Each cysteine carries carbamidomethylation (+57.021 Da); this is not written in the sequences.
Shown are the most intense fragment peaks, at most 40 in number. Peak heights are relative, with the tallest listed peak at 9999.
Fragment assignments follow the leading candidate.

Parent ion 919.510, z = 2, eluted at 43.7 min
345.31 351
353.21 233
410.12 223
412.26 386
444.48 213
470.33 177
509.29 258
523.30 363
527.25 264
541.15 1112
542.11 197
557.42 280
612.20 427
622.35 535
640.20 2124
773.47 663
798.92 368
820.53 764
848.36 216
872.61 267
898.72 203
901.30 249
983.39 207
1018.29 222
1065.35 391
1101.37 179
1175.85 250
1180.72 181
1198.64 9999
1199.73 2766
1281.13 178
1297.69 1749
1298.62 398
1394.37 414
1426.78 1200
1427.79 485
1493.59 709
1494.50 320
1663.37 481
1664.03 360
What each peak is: 345.31 -> y3 +GLR; 444.48 -> y4 +V; 557.42 -> y5 +I; 773.47 -> y7 +SE; 872.61 -> y8 +V; 1198.64 -> y11 +PND; 1297.69 -> y12 +V; 1426.78 -> y13 +E; 798.92 -> y15^2 +GI; 412.26 -> b5; 541.15 -> b6 +E; 640.20 -> b7 +V; 1493.59 -> b15; 1664.03 -> b17 +GL; 1180.72 -> y11-H2O; 523.30 -> b6-H2O; 622.35 -> b7-H2O; 612.20 -> a7; 542.11 -> b6 13C; 1199.73 -> y11 13C; 1298.62 -> y12 13C; 1427.79 -> y13 13C; 1494.50 -> b15 13C
Interpretation: AAVGIEVPNDVSEIVGLR 99%
Modifications: none | Share of listed intensity explained: 84% | Bonds covered: 10 of 17 | Precursor neutral mass: 1837.005 Da

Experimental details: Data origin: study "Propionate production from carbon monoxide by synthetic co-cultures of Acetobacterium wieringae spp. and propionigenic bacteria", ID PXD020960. The study's record names Acetobacterium wieringae and Anaerotignum neopropionicum DSM 3847. Experimental condition: strain: Acetobacterium wieringae strain JM + Anaerotignum neopropionicum DSM 3847; material: cell pellet; treatment: carbon monoxide with 20 mM acetate; medium: basal medium with 1 mM formate, 0.1 g/L yeast extract, 20 mM acetate, CO/N2/CO2 (50:30:20) headspace; time: day 4; extract: SDS lysate, in-gel trypsin digest; fraction: gel slice 1. Protease for the digest: trypsin. Mass spectrometer: LTQ Orbitrap. Fragmentation method: CID. Fragment m/z values are accurate only to about 0.5.